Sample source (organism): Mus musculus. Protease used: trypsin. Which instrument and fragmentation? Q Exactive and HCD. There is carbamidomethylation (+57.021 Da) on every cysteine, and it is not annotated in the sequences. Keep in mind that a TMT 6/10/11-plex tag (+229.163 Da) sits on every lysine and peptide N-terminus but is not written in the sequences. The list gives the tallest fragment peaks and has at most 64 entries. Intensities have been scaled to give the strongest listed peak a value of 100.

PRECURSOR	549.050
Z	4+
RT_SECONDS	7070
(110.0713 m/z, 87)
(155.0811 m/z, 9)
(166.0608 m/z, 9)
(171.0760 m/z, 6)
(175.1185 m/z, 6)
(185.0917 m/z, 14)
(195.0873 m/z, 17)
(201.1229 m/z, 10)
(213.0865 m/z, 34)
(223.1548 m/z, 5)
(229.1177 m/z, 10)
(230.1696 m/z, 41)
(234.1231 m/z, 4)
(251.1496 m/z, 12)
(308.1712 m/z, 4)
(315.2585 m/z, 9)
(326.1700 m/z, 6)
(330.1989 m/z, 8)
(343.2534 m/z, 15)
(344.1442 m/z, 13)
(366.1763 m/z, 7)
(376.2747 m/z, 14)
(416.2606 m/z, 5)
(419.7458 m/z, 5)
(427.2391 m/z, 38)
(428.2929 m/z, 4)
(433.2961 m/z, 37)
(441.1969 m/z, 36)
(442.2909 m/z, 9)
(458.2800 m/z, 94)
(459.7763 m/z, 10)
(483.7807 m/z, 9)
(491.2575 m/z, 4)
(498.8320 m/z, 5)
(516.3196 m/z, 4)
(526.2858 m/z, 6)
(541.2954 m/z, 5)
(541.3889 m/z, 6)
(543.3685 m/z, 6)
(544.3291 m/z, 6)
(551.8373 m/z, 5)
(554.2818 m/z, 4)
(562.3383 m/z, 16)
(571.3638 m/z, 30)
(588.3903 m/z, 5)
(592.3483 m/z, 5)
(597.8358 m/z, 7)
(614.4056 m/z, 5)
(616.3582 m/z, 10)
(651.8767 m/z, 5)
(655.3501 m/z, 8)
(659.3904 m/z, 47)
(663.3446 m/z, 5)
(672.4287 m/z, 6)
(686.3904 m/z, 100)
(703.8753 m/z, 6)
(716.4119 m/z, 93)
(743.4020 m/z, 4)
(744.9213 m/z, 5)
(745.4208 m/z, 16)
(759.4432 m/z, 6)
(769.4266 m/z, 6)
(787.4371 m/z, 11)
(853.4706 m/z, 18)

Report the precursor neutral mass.
Using (m/z − 1.00728) × 4, the mass is 2192.171 Da.

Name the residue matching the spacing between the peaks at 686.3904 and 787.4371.
The separation is 101.0467, consistent with threonine (T) at residue mass 101.0477.

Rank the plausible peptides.
LDIDTPDIDIHGPEGK (99%)

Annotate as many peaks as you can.
376.2747 y1; 433.2961 y2; 562.3383 y3; 659.3904 y4; 330.1989 y4^2; 716.4119 y5; 853.4706 y6; 427.2391 y6^2; 483.7807 y7^2; 541.2954 y8^2; 597.8358 y9^2; 655.3501 y10^2; 703.8753 y11^2; 343.2534 b1; 458.2800 b2; 571.3638 b3; 686.3904 b4; 787.4371 b5; 544.3291 y3-H2O; 769.4266 b5-H2O; 315.2585 a1; 543.3685 a3; 759.4432 a5; 155.0811 int(GP); 185.0917 int(PD-CO); 195.0873 int(HG); 201.1229 int(DI-CO); 213.0865 int(PD); 223.1548 int(IH-CO); 229.1177 int(DI); 251.1496 int(IH); 308.1712 int(IHG); 326.1700 int(PDI); 344.1442 int(DID); 366.1763 int(DIH); 441.1969 int(PDID); 554.2818 int(PDIDI); 110.0713 immonium H; 230.1696 cleaved tag

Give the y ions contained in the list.
y1, y2, y3, y4, y5, y6, y7, y8, y9, y10 and y11.